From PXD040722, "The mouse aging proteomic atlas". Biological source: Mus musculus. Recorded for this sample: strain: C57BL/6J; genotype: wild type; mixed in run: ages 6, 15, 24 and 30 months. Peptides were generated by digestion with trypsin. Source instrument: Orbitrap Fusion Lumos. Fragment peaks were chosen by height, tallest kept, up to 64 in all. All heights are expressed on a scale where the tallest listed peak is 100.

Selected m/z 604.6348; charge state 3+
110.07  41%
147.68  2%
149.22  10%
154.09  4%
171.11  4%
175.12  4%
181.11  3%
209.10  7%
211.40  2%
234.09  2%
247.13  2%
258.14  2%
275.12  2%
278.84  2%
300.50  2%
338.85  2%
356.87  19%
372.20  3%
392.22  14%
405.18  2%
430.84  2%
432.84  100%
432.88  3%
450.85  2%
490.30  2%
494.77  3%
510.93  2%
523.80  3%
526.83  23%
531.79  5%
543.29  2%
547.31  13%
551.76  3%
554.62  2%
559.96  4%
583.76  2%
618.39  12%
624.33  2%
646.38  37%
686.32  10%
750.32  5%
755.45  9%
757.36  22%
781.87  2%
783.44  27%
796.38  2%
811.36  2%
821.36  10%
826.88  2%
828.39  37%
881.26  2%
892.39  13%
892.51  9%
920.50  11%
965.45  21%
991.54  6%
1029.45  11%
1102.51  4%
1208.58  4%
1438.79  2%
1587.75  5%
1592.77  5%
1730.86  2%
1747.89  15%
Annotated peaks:
110.07,imm. H
175.12,y1
372.20,y3-CH4SO
392.22,b5++
490.30,b2
531.79,b8++
547.31,b3
551.76,y10-CH4SO++
583.76,y10++
618.39,a4
624.33,b10++
646.38,b4
686.32,y6-CH4SO
750.32,y6
755.45,a5
757.36,y7-CH4SO
783.44,b5
821.36,y7
828.39,y8-CH4SO
892.39,y8
892.51,a6
920.50,b6
965.45,y9-CH4SO
991.54,b7
1029.45,y9
1102.51,y10-CH4SO
Rank 1: [+304.2071]-GQGVHHAAGQEM[+15.9949]NR (confidence 0.99)
Mods: a TMTpro tag on the N-terminus and oxidation on M12
Molecular formula: C67[13C]7H119N25[15N]2O24S
Calculated monoisotopic mass: 1810.8818 Da
Precursor mass error: +0.5 ppm
Backbone bonds with an ion: 9 of 13
Protein: Suprabasin (Sbsn, Q8CIT9)
Protein's organism: Mus musculus
Neutral mass: 1810.883 Da
Termini: one end was not made by the enzyme
Order taken from the database: G1-Q2, G9-Q10, E11-N13